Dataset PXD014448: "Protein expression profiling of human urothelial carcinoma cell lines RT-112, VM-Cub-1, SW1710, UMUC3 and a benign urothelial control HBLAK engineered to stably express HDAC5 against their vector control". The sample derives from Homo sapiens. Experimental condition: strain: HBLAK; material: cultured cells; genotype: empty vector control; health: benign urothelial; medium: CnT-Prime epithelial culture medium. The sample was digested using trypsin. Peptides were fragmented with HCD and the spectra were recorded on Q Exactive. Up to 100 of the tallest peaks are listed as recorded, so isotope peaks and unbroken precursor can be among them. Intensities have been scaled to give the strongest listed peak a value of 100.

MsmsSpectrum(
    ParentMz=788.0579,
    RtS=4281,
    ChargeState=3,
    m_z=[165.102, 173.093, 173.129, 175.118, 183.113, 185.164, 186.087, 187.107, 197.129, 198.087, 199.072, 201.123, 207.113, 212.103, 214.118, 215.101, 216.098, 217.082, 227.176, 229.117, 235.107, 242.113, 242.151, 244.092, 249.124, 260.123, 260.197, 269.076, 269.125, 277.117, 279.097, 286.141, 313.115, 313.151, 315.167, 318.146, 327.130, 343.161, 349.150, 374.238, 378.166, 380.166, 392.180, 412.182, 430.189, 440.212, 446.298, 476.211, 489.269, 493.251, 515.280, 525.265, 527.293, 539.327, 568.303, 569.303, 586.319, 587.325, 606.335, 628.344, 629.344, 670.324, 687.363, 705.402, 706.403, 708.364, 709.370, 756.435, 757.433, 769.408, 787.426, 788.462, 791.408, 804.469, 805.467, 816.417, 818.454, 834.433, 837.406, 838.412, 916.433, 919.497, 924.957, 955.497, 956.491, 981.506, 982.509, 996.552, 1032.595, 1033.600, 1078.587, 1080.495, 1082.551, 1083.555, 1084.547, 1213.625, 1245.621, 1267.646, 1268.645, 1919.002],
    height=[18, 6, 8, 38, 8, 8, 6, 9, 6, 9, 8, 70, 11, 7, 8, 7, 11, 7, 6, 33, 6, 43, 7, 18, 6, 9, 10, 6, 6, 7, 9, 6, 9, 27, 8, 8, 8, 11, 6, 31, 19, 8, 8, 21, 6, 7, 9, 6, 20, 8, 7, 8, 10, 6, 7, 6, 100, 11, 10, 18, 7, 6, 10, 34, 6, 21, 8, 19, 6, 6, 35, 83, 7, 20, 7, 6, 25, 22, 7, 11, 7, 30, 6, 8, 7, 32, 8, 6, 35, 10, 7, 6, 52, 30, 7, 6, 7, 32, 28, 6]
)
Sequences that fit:
- [Carbamidomethyl]-GAHGIIVVYDVTDQESFNNVK [doubtful]
- GAH[Carbamidomethyl]GIIVVYDVTDQESFNNVK [doubtful]
Same sequence; the site is what is uncertain.
Peak labels for the leading candidate: 1082.551 b10, 705.402 b7, 1083.555 b10 isotope, 708.364 y6, 804.469 b8, 606.335 b6, 709.370 y6 isotope, 493.251 b5, 380.166 b4, 837.406 y7, 805.467 b8 isotope, 1080.495 y9, 186.087 b2, 706.403 b7 isotope